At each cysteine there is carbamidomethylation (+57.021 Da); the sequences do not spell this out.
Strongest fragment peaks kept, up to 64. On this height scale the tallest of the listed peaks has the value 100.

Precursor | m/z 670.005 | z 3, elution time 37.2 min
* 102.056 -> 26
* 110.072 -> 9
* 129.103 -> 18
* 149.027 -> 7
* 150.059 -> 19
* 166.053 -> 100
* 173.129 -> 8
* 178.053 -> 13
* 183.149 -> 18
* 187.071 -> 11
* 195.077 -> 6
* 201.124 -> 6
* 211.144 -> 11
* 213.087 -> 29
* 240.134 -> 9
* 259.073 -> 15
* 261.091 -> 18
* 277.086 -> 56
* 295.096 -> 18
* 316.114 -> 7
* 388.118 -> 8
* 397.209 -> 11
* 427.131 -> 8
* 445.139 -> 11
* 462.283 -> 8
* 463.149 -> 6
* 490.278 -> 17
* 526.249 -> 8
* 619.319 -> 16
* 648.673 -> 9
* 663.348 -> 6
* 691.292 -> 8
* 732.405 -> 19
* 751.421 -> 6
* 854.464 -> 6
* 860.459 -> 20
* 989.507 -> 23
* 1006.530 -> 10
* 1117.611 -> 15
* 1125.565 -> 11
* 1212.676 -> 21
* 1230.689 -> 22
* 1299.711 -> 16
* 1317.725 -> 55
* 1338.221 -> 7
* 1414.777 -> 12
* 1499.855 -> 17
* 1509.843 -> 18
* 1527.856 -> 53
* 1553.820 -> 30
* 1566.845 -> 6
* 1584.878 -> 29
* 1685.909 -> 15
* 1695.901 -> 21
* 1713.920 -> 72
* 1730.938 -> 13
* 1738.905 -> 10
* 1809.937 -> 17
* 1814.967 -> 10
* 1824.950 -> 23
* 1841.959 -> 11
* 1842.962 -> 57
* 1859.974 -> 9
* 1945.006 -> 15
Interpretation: (-17.03)-QKLHELQEKLSPLGEEM(+15.99) 99%
Modifications: cyclisation to pyroglutamate on the N-terminus and oxidation on M17; Molecular formula: C87H142N22O30S; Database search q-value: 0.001; Protein match: Apolipoprotein A-I (APOA1, P02647); Position in protein: 156-172; Measured neutral mass: 2006.993 Da
Annotation:
* 102.056 -> 26 <imm. E>
* 110.072 -> 9 <imm. H>
* 129.103 -> 18 <unknown>
* 149.027 -> 7 <unknown>
* 150.059 -> 19 <unknown>
* 166.053 -> 100 <y1>
* 173.129 -> 8 <LS-CO internal>
* 178.053 -> 13 <unknown>
* 183.149 -> 18 <PL-CO internal>
* 187.071 -> 11 <GE internal>
* 195.077 -> 6 <unknown>
* 201.124 -> 6 <LS internal>
* 211.144 -> 11 <PL internal>
* 213.087 -> 29 <unknown>
* 240.134 -> 9 <b2>
* 259.073 -> 15 <unknown>
* 261.091 -> 18 <unknown>
* 277.086 -> 56 <y2-H2O>
* 295.096 -> 18 <y2>
* 316.114 -> 7 <GEE internal>
* 388.118 -> 8 <unknown>
* 397.209 -> 11 <PLGE internal>
* 427.131 -> 8 <unknown>
* 445.139 -> 11 <unknown>
* 462.283 -> 8 <a4>
* 463.149 -> 6 <y4-H2O>
* 490.278 -> 17 <b4>
* 526.249 -> 8 <PLGEE internal>
* 619.319 -> 16 <b5>
* 648.673 -> 9 <prec-CH4SO³⁺>
* 663.348 -> 6 <unknown>
* 691.292 -> 8 <y6>
* 732.405 -> 19 <b6>
* 751.421 -> 6 <unknown>
* 854.464 -> 6 <unknown>
* 860.459 -> 20 <b7>
* 989.507 -> 23 <b8>
* 1006.530 -> 10 <unknown>
* 1117.611 -> 15 <b9>
* 1125.565 -> 11 <unknown>
* 1212.676 -> 21 <b10-H2O>
* 1230.689 -> 22 <b10>
* 1299.711 -> 16 <b11-H2O>
* 1317.725 -> 55 <b11>
* 1338.221 -> 7 <unknown>
* 1414.777 -> 12 <b12>
* 1499.855 -> 17 <a13>
* 1509.843 -> 18 <b13-H2O>
* 1527.856 -> 53 <b13>
* 1553.820 -> 30 <unknown>
* 1566.845 -> 6 <unknown>
* 1584.878 -> 29 <b14>
* 1685.909 -> 15 <unknown>
* 1695.901 -> 21 <b15-H2O>
* 1713.920 -> 72 <b15>
* 1730.938 -> 13 <unknown>
* 1738.905 -> 10 <unknown>
* 1809.937 -> 17 <unknown>
* 1814.967 -> 10 <a16>
* 1824.950 -> 23 <b16-H2O>
* 1841.959 -> 11 <unknown>
* 1842.962 -> 57 <b16>
* 1859.974 -> 9 <unknown>
* 1945.006 -> 15 <unknown>

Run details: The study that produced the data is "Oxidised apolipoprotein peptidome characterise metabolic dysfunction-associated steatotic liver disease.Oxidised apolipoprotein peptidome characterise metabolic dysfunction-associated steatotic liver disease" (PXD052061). The biological source of the sample is Homo sapiens. Conditions of this sample: material: serum. Keep in mind that nobody digested this sample with a protease before measuring it. Mass spectrometer used: Q Exactive.